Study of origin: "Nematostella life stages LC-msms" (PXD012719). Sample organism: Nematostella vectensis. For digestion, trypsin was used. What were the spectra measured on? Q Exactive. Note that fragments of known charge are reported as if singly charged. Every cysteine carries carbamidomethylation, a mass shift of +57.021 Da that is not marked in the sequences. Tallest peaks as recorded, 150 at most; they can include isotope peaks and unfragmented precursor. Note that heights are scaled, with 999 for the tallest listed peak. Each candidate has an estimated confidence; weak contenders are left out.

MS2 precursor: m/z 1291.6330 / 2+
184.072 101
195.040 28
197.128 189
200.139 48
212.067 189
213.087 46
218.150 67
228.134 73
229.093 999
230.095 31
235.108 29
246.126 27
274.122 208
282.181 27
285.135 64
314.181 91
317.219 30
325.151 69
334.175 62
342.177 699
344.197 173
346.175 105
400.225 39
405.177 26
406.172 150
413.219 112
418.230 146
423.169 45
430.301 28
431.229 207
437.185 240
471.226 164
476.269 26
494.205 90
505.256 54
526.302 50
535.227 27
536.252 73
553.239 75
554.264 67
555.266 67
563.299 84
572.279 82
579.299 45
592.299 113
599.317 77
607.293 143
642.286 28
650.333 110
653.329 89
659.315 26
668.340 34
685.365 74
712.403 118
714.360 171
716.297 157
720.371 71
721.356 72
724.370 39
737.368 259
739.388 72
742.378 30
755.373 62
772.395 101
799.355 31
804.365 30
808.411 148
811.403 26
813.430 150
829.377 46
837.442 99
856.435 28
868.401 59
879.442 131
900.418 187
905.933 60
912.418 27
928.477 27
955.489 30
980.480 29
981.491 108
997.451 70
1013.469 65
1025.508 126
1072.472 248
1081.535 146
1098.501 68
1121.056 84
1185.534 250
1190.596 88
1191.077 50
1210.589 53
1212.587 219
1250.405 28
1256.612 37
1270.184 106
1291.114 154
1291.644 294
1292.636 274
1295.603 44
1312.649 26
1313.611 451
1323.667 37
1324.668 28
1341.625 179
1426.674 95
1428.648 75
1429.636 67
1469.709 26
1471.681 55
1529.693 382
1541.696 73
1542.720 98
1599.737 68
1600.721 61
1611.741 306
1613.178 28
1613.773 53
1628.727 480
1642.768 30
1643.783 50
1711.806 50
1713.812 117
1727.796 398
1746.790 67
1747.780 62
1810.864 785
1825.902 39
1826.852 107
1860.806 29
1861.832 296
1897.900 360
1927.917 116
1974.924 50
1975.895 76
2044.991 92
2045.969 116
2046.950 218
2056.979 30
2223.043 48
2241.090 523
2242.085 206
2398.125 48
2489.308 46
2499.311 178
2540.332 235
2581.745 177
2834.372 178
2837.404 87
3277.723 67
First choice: NNIPVFSPAITDGAIGDAIYFHSY 99%
PTMs: none
Chemical formula: C120H172N28O36
Theoretical neutral mass: 2581.2489 Da
Precursor mass error: +1.0 ppm
Bond coverage: 17 of 23
From protein: deoxyhypusine synthase (NEMVEDRAFT_v1g172583, A7SNR4)
Specificity: one end was not made by the enzyme
Fragment assignments: 229.093 [b2] | 1810.864 [y17] | 342.177 [b3] | 2241.090 [y21] | 1313.611 [y12] | 1529.693 [y14] | 1897.900 [y18] | 1072.472 [y9] | 431.229 [int(PVFS)] | 2242.085 [y21 13C] | 197.128 [int(PV)] | 212.067 [b2-NH3] | 900.418 [y7] | 344.197 [int(PVF)] | 716.297 [y5] | 406.172 [y3] | 1713.812 [y16] | 772.395 [b7] | 2044.991 [y19] | 314.181 [a3] | 1121.056 [y21^2+] | 599.317 [int(PVFSPA)] | 1428.648 [y13] | 553.239 [y4] | 685.365 [b6] | 228.134 [int(NI)] | 997.451 [y8-H2O] | 325.151 [b3-NH3] | 285.135 [int(FH)] | 755.373 [b7-NH3] | 334.175 [int(VFS)] | 905.933 [y17^2+] | 1643.783 [y15 13C] | 200.139 [int(NI-CO)] | 829.377 [y6] | 1295.603 [y12-H2O] | 1256.612 [y11] | 668.340 [b6-NH3] | 230.095 [b2 13C] | 1642.768 [y15] | 235.108 [int(FS)] | 282.181 [int(PAI)] | 535.227 [y4-H2O]